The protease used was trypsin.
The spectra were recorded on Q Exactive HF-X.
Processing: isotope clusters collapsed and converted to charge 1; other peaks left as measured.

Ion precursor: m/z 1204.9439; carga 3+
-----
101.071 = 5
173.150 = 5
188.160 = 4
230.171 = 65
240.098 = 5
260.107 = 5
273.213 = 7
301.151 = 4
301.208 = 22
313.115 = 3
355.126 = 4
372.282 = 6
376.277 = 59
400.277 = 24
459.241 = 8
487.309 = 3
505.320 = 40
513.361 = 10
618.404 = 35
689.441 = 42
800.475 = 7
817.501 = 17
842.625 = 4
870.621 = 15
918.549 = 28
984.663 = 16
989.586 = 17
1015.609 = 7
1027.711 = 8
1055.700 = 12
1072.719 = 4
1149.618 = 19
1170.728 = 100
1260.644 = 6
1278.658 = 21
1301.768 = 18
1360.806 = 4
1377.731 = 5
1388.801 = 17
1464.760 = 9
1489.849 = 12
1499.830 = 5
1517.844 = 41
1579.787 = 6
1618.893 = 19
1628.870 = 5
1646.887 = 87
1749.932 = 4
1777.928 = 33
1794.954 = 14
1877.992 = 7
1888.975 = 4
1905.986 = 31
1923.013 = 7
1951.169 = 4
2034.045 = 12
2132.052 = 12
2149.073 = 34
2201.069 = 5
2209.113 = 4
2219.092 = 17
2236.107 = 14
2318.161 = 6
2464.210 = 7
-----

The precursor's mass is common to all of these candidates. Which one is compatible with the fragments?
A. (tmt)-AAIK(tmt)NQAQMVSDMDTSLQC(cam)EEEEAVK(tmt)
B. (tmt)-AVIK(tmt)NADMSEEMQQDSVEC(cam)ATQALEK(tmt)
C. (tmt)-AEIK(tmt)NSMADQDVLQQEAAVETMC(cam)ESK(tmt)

(tmt)-AVIK(tmt)NADMSEEMQQDSVEC(cam)ATQALEK(tmt), candidate B. The b and y ion matches total 2 for A, 29 for B and 2 for C.

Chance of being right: 0.99
Assignments:
101.071,Q immonium
230.171,cleaved tag
260.107,int MQ
273.213,a1
301.151,int ATQ
301.208,b1
372.282,a2
376.277,y1
400.277,b2
487.309,y2-H2O
505.320,y2
513.361,b3
618.404,y3
689.441,y4
800.475,y5-NH3
817.501,y5
842.625,a4
870.621,b4
918.549,y6
984.663,b5
989.586,y7
1027.711,a6
1055.700,b6
1149.618,y8
1170.728,b7
1260.644,y9-H2O
1278.658,y9
1301.768,b8
1360.806,a9
1377.731,y10
1388.801,b9
1464.760,y11
1489.849,a10
1499.830,b10-H2O
1517.844,b10
1579.787,y12
1618.893,a11
1628.870,b11-H2O
1646.887,b11
1749.932,a12
1777.928,b12
1877.992,a13
1888.975,b13-NH3
1905.986,b13
2034.045,b14
2132.052,b15-NH3
2149.073,b15
2219.092,b16-NH3
2236.107,b16
2318.161,b17-NH3
2464.210,b18